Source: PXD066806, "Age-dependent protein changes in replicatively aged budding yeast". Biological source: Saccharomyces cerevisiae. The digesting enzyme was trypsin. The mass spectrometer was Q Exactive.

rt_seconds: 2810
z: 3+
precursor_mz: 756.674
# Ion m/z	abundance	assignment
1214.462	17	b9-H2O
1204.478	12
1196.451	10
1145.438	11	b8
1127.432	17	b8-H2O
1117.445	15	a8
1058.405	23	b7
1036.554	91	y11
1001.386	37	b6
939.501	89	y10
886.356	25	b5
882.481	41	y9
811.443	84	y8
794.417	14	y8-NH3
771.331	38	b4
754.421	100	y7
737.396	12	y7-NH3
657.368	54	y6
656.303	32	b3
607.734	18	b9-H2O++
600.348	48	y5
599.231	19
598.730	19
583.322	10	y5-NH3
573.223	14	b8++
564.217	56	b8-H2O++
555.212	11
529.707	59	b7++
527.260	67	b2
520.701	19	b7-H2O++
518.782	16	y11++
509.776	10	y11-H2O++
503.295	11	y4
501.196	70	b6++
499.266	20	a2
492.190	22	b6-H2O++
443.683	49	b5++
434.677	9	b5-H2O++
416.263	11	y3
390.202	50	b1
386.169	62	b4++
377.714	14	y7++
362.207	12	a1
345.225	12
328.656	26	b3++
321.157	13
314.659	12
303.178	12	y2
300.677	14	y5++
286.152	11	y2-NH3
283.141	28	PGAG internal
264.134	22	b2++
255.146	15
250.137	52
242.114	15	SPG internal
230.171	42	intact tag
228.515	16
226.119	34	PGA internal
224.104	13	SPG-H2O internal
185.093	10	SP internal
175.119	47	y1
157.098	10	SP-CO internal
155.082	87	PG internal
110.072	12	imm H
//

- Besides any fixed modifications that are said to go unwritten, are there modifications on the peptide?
  Yes, namely a TMT 6/10/11-plex tag on the N-terminus and carbamidomethylation on C1.

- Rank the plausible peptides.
  [TMT6plex]-C[Carbamidomethyl]HEDDDGSSPGAGPGPSIQR
Match confidence: very strong

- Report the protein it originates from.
  Probable oxidoreductase ENV9 (ENV9, Q08651), residues 68 to 87.

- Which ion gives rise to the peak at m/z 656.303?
  The annotation at m/z 656.303 is b3, which stands for the first 3 residues (CHE), charge 1+.

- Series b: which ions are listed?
  b1, b2, b3, b4, b5, b6, b7 and b8.